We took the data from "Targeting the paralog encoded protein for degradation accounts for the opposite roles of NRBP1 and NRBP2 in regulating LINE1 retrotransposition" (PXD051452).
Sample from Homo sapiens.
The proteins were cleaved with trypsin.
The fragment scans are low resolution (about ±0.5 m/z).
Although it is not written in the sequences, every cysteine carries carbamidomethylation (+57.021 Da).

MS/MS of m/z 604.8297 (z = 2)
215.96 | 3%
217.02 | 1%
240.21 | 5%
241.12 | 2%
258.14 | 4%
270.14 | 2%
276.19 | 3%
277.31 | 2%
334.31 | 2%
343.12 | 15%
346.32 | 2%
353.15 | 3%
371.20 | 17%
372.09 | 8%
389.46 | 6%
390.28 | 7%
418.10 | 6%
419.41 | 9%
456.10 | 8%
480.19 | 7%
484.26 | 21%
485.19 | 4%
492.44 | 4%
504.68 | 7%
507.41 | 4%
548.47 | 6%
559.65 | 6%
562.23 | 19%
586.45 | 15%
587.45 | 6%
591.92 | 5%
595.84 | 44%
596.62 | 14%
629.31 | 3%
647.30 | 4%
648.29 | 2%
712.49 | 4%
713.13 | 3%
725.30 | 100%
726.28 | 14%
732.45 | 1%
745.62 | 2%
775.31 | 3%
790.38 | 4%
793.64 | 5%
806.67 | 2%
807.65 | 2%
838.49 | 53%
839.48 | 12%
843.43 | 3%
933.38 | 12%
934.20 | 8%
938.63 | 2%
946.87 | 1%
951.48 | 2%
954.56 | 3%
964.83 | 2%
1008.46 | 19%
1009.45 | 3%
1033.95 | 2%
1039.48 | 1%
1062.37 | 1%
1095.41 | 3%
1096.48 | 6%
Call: ISGLIYE(me)E(me)TR
Match confidence: 0.90
Modifications: methylation on E7 and methylation on E8 | Molecular formula: C54H89N13O18 | Precursor mass error: -0.0 ppm | Backbone bonds with an ion: 7 of 9 | Protein match: Histone H4 (H4C1, P62805) | Neutral mass: 1207.645 Da | Order not shown by the fragments: I1-S2, T9-R10
Fragment assignments:
* 725.30 = y5
* 838.49 = y6
* 595.84 = prec-H2O 2+
* 484.26 = b5
* 562.23 = y4
* 1008.46 = y8
* 371.20 = b4
* 343.12 = a4
* 726.28 = y5 iso1
* 839.48 = y6 iso1
* 933.38 = b8
* 934.20 = b8 iso1
* 504.68 = y8 2+
* 240.21 = b3-H2O
* 647.30 = b6
* 790.38 = b7
* 485.19 = b5 iso1
* 276.19 = y2
* 1009.45 = y8 iso1
* 353.15 = b4-H2O
* 629.31 = b6-H2O
* 648.29 = b6 iso1
* 951.48 = y7